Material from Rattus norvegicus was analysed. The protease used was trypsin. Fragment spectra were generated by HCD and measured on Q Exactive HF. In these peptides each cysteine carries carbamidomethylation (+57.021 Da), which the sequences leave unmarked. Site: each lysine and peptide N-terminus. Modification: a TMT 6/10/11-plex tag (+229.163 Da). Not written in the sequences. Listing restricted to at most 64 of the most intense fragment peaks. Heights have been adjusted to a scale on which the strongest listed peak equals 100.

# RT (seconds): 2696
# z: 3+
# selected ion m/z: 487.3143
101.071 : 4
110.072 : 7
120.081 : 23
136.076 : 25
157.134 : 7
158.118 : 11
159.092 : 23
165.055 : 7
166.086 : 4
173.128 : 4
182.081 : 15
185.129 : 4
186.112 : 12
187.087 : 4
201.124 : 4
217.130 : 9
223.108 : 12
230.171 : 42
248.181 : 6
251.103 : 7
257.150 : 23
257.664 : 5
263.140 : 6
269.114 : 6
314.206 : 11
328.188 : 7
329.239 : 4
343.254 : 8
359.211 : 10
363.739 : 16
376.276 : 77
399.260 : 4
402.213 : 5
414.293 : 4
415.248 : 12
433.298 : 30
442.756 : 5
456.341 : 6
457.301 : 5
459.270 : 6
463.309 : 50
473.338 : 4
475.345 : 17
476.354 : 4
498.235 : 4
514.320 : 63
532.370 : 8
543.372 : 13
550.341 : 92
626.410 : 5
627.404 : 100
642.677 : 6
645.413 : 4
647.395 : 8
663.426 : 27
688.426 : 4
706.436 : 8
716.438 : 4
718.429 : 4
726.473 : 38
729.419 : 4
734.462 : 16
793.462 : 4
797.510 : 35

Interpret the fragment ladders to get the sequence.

Charge 3+ and m/z 487.3143 put the neutral mass of the precursor at 1458.921 Da.

Series: y; read from: C-terminus; start: water plus a proton (19.018):
y1 376.276: +357.258 = K(+229.16)
y2 463.309: +87.033 = S
y3 550.341: +87.032 = S
y4 663.426: +113.085 = L/I
y5 734.462: +71.036 = A
From the last y ion up to MH+: 725.47 = a gap, left open

Take a proton (1.007) as the start and read the b series from the N-terminus:
b2 415.248: +414.241 = a gap, perhaps A + N, or G + Q, after taking off the terminal +229.16
b3 514.320: +99.072 = V
b4 627.404: +113.084 = L/I
b5 726.473: +99.069 = V
b6 797.510: +71.037 = A

These singly charged ions give only part of the sequence: <gap 414.241>VLVALSSK. L stands for leucine or isoleucine, which have the same mass.

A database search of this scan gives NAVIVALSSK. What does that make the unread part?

414.241 = [TMT6plex]-NA (calculated 414.243)
Its calculated mass is 1458.918 Da, and the precursor gives 1458.921.

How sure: 0.99
Annotation:
* 157.134 = int(AL-CO)
* 173.128 = int(LS-CO)
* 185.129 = int(AL)
* 201.124 = int(LS)
* 230.171 = tag ion
* 376.276 = y1
* 415.248 = b2
* 463.309 = y2
* 514.320 = b3
* 550.341 = y3
* 627.404 = b4
* 645.413 = y4-H2O
* 663.426 = y4
* 726.473 = b5
* 734.462 = y5
* 797.510 = b6